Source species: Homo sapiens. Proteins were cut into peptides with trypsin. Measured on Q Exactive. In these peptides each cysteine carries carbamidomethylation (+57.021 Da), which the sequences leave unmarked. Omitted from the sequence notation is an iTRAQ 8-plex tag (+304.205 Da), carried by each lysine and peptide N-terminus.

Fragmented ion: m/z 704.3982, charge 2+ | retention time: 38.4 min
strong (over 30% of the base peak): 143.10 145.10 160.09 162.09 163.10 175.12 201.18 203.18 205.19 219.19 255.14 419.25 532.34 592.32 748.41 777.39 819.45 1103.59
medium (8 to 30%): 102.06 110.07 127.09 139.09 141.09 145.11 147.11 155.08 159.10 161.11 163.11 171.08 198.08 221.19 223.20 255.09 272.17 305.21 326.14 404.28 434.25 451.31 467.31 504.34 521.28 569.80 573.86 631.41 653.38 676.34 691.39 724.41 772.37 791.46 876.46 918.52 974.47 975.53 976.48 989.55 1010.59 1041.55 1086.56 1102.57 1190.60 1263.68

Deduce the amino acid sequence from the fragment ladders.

At charge 2+, a precursor m/z of 704.3982 gives a neutral mass of 1406.782 Da.

y series from the C-terminal end, starting value H2O + H+ (19.018):
y1 175.12: +156.10 = R
y2 272.17: +97.05 = P
y? 676.34: +404.17 = an unassigned stretch
y? 777.39: +101.05 = T
y? 876.46: +99.07 = V
y? 989.55: +113.09 = L/I
Delta mass, final y ion to intact peptide (MH+): 418.24 = N with the terminal +304.21

Series: b; read from: N-terminus; start: a proton (1.007):
b1 419.25: +418.24 = N with the terminal +304.21
b2 532.34: +113.09 = L/I
b3 631.41: +99.07 = V

So far the sequence reads NLVT(404.17 Da)PR, with masses in place of the unread parts. Read L as L or I.

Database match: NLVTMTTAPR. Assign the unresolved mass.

The gap of 404.17 is MTTA, calculated 404.173.
Whole peptide: calculated 1406.786 Da, measured 1406.782.

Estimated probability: 99%
Peak annotations: y1 = 175.12 | y2-NH3 = 255.14 | y2 = 272.17 | b1 = 419.25 | a2 = 504.34 | b2 = 532.34 | b3 = 631.41 | y6 = 676.34 | y7 = 777.39 | y8 = 876.46 | y9 = 989.55